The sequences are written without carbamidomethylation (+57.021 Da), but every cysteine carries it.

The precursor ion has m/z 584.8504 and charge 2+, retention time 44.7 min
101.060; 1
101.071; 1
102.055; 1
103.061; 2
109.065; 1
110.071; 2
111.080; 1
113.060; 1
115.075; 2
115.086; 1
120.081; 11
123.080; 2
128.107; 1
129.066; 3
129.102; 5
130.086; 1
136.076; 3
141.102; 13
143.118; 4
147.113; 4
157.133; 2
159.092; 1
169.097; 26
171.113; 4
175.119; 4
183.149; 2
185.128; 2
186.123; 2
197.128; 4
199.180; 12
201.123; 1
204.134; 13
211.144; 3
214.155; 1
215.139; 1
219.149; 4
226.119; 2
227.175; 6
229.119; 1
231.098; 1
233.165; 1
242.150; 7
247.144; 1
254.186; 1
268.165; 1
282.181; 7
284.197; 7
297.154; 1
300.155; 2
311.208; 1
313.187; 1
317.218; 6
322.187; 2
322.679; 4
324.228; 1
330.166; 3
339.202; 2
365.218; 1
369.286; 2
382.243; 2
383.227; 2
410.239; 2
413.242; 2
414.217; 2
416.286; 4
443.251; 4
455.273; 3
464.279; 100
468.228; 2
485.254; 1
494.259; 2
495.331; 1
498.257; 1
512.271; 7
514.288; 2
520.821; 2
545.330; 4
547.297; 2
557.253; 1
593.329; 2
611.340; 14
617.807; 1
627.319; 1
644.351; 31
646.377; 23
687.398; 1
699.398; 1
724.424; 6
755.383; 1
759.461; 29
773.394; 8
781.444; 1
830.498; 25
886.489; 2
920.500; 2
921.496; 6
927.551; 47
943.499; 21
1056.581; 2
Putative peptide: AGLPAITEVIGK [0.99]
Chemical formula: C53H93N13O16
Monoisotopic mass: 1167.6863 Da
Bonds covered: 10 of 11
Species: Streptomyces albidoflavus
Measured neutral mass: 1167.686 Da
Stretches of unproven order: A1-G2
Identified fragments:
464.28 y9++
927.55 y9
759.46 y7
169.10 internal PA
830.50 y8
646.38 y6
611.34 internal PAITEV
141.10 internal PA-CO
204.13 y2
242.15 b3
282.18 internal LPA
512.27 internal PAITE
317.22 y3
129.10 y1-H2O
416.29 y4
545.33 y5
143.12 internal GL-CO
171.11 internal GL
147.11 y1
443.25 internal ITEV
197.13 internal IT-H2O
330.17 internal TEV
455.27 y9-H2O++
129.07 b2
211.14 internal LP
383.23 internal PAIT
157.13 internal AI-CO
410.24 b5
186.12 y2-H2O
339.20 b4
185.13 internal AI
520.82 y10++
183.15 internal LP-CO
382.24 a5
201.12 internal EV-CO
130.09 y1-NH3
102.06 E immonium
215.14 internal IT
311.21 a4
214.16 a3
101.07 a2
229.12 internal EV
231.10 internal TE
268.17 internal GLP

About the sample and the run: Digestion was done with trypsin. The spectra come from Orbitrap Exploris 480, and fragmentation was by HCD.